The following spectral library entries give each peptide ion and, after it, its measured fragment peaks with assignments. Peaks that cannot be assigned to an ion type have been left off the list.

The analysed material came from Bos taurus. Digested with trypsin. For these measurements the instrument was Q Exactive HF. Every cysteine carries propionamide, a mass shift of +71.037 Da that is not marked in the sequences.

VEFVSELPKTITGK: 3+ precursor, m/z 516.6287
120.081 100 imm F
129.102 40 y1-H2O
130.087 11 y1-NH3
147.113 21 y1
187.107 7 y2-NH3
201.123 91 a2
204.135 8 y2
229.121 38 b2
372.739 7 y7^2+
475.251 10 b4
537.316 22 y10^2+
586.851 21 y11^2+
630.386 8 y6-NH3
660.386 17 y12^2+
692.372 22 b13-H2O^2+
744.459 53 y7
857.542 13 y8
1073.624 27 y10
Posterior probability: 0.99

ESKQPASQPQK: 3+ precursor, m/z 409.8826
101.071 36 imm Q
102.055 11 a1
129.102 32 y1-H2O
130.086 6 y1-NH3
147.113 12 y1
173.092 6 b3^2+
186.616 5 y3^2+
199.071 3 b2-H2O
257.161 4 y2-H2O
258.145 7 y2-NH3
275.172 7 y2
276.643 12 b5-H2O^2+
277.137 4 b5-NH3^2+
312.161 4 b6-H2O^2+
327.166 27 b3-H2O
344.193 6 int SKQ
345.177 3 b3
354.214 4 y3-H2O
355.679 5 b7-H2O^2+
372.224 100 y3
378.207 10 y7^2+
455.224 49 b4-H2O
473.235 10 b4
481.240 4 int PASQP
482.270 4 y4-H2O
483.253 11 y4-NH3
552.277 16 b5-H2O
570.289 5 b5
587.313 43 y5
623.313 7 b6-H2O
658.351 7 y6
710.346 3 b7-H2O
755.410 5 y7
Posterior probability: 0.99

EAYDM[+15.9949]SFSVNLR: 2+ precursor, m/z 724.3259
120.080 38 imm F
136.075 100 imm Y
173.092 14 a2
175.119 36 y1
183.076 10 b2-H2O
201.086 34 b2
288.202 10 y2
402.245 29 y3
426.131 21 int YDM[+15.9949]
461.163 21 b4-H2O
501.310 19 y4
588.342 61 y5
715.312 9 p-H2O^2+
735.408 40 y6
804.423 23 y7-H2O
822.443 78 y7
905.476 23 y8-CH4SO
969.479 13 y8
1020.501 28 y9-CH4SO
1084.506 19 y9
Posterior probability: 0.90